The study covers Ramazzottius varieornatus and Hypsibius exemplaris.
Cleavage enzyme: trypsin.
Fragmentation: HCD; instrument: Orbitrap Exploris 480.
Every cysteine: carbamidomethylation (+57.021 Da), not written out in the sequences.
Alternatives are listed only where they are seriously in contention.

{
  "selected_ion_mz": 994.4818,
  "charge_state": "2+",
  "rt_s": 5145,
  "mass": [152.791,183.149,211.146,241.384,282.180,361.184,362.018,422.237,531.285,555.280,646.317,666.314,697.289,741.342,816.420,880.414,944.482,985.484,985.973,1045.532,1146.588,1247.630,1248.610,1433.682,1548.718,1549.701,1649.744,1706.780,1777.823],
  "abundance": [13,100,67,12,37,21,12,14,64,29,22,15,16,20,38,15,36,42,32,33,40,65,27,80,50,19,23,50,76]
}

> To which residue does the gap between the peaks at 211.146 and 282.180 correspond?
A residue mass of 71.037, that of alanine (A), matches the observed gap of 71.034.

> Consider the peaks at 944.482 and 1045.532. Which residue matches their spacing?
With a residue mass of 101.048, threonine (T) matches the gap of 101.050.

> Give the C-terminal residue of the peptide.
Arginine, i.e. R.

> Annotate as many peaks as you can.
361.184 is y_3, 531.285 is y_5, 646.317 is y_6, 816.420 is y_8, 944.482 is y_9, 1045.532 is y_10, 1146.588 is y_11, 1247.630 is y_12, 1433.682 is y_14, 1548.718 is y_15, 1649.744 is y_16, 1706.780 is y_17, 1777.823 is y_18, 211.146 is b_2, 282.180 is b_3, 555.280 is b_6, 741.342 is b_8, 880.414 is y_18-H2O 2+, 422.237 is b_5-H2O, 183.149 is a_2, 985.484 is p-H2O 2+, 985.973 is p-NH3 2+

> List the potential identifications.
#1 PIAGTDGETTTQGLDGLGER [99%]

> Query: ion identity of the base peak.
m/z 183.149 represents a_2, namely the first 2 residues (PI), charge 1+, minus CO.

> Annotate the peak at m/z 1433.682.
The identity of the m/z 1433.682 peak is y_14: the last 14 residues (GETTTQGLDGLGER), charge 1+.